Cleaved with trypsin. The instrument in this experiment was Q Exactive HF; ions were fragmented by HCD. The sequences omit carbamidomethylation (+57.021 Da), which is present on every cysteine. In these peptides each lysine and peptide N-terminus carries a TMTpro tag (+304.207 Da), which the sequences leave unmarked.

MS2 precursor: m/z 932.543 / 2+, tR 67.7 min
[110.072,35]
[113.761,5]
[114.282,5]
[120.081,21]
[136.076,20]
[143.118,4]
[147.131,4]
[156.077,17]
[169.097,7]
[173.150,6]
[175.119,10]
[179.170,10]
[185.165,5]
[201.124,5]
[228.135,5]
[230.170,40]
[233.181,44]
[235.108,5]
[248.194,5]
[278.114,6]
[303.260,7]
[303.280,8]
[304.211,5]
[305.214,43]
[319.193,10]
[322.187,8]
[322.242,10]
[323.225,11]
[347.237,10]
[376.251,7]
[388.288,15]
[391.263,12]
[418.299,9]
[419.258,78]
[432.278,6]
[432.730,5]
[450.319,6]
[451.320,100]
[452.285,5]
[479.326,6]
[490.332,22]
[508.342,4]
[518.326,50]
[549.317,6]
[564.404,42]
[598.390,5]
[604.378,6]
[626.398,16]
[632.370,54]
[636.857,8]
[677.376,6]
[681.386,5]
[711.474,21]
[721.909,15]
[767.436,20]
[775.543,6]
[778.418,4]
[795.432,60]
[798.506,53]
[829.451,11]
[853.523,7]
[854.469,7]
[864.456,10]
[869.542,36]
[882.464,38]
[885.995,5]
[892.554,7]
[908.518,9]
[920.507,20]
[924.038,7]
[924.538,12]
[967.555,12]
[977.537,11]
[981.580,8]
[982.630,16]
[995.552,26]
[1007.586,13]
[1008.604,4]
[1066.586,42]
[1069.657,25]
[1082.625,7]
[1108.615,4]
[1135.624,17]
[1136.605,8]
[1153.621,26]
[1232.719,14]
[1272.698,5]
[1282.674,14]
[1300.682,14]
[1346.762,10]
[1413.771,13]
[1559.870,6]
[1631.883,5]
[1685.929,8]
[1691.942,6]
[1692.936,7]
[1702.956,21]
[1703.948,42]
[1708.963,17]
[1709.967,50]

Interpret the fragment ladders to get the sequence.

Converting the precursor at m/z 932.543 (2+) to neutral mass gives 1863.071 Da.

The y-ion series, read from the C-terminus, with a start of 19.018 (water plus a proton):
y1 451.320: +432.302 = K(+304.21)
y2 564.404: +113.084 = L/I
y3 711.474: +147.070 = F
y4 798.506: +87.032 = S
y5 869.542: +71.036 = A
y6 982.630: +113.088 = L/I
y7 1069.657: +87.027 = S
y8 1232.719: +163.062 = Y
y9 1346.762: +114.043 = N
Between the last y ion and the whole peptide (MH+): 517.32 = a gap consistent with G + R, or N + V, after taking off the terminal +304.21

b series, read from the N-terminus, starting from a proton (1.007):
b1 419.258: +418.251 = N with the terminal +304.21
b2 518.326: +99.068 = V
b3 632.370: +114.044 = N
b4 795.432: +163.062 = Y
b5 882.464: +87.032 = S
b6 995.552: +113.088 = L/I
b7 1066.586: +71.034 = A
b8 1153.621: +87.035 = S
b9 1300.682: +147.061 = F
b10 1413.771: +113.089 = L/I
(MH+ - H2O) less the final b ion: 432.30 = K(+304.21)

The match is the peptide NVNYSLASFLK. Its calculated mass is 1863.075 Da. These steps cannot tell L from I.

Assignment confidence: 99%
Explained peaks: 120.081 imm F; 136.076 imm Y; 201.124 int SL; 235.108 int SF; 278.114 int NY; 305.214 intact tag; 391.263 a1; 419.258 b1; 451.320 y1; 490.332 a2; 518.326 b2; 564.404 y2; 604.378 a3; 632.370 b3; 711.474 y3; 767.436 a4; 795.432 b4; 798.506 y4; 854.469 a5; 864.456 b5-H2O; 869.542 y5; 882.464 b5; 924.038 precursor-NH3(2+); 924.538 precursor-NH3(2+) 13C; 967.555 a6; 977.537 b6-H2O; 982.630 y6; 995.552 b6; 1066.586 b7; 1069.657 y7; 1153.621 b8; 1232.719 y8; 1272.698 a9; 1282.674 b9-H2O; 1300.682 b9; 1346.762 y9; 1413.771 b10